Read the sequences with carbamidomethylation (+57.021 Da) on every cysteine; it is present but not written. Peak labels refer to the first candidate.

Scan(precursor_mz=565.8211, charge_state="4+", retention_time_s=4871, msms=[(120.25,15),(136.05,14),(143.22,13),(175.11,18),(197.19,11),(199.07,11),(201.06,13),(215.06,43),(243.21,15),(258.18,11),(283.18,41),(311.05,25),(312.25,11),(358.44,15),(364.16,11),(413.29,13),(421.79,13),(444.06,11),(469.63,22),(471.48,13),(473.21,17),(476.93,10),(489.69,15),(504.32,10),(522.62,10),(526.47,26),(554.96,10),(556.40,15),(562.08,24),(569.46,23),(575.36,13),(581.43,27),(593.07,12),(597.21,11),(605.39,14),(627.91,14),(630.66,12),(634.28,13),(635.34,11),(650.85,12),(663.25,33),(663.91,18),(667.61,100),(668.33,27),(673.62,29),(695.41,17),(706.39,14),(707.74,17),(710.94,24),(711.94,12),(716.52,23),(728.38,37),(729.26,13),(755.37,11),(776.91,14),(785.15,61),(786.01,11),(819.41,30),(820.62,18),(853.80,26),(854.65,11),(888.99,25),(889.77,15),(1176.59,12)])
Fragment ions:
- y1, 175.11
- y7 2+, 413.29
- y10 2+, 562.08
- y12 2+, 663.25
- y13 2+, 728.38
- y14 2+, 785.15
- y15 2+, 853.80
- y16 2+, 888.99
- y18 3+, 673.62
- b2, 243.21
- y6-NH3, 695.41
- y18-H2O 3+, 667.61
- a2, 215.06
- b9 2+ or y9 2+, 526.47
- y11 2+ or b11 2+, 605.39
Possible sequences:
1. LEQLAHLMDSAILLPGINRR (confident, 99%)
Modifications: none | Chemical formula: C99H170N30O28S | Explained intensity: 39% | Cleavages seen: 9 of 19 | Observed mass: 2259.255 Da

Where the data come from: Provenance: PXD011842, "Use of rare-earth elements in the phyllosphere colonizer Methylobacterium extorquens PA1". The sample is from Methylorubrum extorquens PA1. The digestion used trypsin. The peptide ions were fragmented by HCD; the mass spectrometer was Orbitrap Fusion. Fragment masses are of low resolution, good to about 0.5 m/z.